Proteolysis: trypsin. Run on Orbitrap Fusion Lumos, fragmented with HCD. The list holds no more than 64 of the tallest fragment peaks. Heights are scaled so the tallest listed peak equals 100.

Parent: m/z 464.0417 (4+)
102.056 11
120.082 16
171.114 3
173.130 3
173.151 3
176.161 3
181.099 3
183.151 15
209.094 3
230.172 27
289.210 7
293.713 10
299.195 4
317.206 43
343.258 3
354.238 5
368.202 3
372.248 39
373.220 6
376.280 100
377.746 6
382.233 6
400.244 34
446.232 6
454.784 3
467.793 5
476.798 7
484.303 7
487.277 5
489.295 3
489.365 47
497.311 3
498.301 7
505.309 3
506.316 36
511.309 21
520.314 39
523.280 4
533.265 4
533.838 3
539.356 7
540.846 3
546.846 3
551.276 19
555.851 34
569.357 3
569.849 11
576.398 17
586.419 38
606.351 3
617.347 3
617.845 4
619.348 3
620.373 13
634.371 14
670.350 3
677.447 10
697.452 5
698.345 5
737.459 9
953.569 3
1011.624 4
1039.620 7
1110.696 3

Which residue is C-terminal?
Lysine, symbol K.

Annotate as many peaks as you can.
* 376.28 = y1+ +K[TMT6plex]
* 489.37 = y2+ +I
* 586.42 = y3+ +P
* 293.71 = y3++
* 343.26 = b1+ +[TMT6plex]-L
* 377.75 = b5++
* 476.80 = b7++ +PT
* 1039.62 = b8+ +S
* 520.31 = b8++
* 569.85 = b9++ +V
* 634.37 = b10++ +E
* 697.45 = y4-H2O+
* 539.36 = b3-NH3+
* 737.46 = b5-NH3+
* 467.79 = b7-H2O++
* 511.31 = b8-H2O++
* 1011.62 = a8+
* 102.06 = imm(E)
* 230.17 = tag ion

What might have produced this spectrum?
[TMT6plex]-LGRPTPTSVEPIK[TMT6plex]
Confidence: confident
Alternatives: -

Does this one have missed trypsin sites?
No missed cleavages.

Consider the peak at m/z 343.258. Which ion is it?
Peak at m/z 343.258, assigned b1+: the first residue (L), charge 1+.